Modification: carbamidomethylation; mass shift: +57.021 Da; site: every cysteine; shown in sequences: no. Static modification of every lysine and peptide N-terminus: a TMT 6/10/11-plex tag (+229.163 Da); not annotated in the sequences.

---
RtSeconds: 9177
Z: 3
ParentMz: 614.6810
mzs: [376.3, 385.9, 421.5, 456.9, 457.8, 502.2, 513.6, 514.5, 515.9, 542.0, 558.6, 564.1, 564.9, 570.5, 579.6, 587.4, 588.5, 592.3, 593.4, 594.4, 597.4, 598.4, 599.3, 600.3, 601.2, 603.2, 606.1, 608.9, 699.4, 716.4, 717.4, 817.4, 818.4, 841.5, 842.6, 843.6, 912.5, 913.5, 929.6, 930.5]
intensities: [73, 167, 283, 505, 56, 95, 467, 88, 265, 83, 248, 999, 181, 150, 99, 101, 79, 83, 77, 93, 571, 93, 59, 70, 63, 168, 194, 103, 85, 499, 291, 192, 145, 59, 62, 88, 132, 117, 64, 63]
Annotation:
716.4	y7
817.4	y8
699.4	b5
841.5	b7
912.5	b8
456.9	b8^2+
513.6	b9^2+
564.1	b10^2+
600.3	a4
608.9	prec-H2O^3+
717.4	y7 isotope
Call: DGLLAAAALTPSAQGTR
Confidence: 0.90
Competing matches: nothing close
Modifications: only the fixed ones
Molecular formula: C76[13C]4H137N22[15N]O26
Mass error: +0.1 ppm
Species: Mus musculus
Measured neutral mass: 1841.021 Da
Residues the ladder does not order: D1-A5, P11-R17

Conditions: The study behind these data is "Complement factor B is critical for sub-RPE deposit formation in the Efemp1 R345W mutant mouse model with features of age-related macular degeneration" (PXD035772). The origin of the sample is Mus musculus. Proteins were digested with trypsin. Spectra were recorded on Orbitrap Fusion Lumos using CID fragmentation. Fragments were measured at unit resolution, so match them within 0.5 m/z.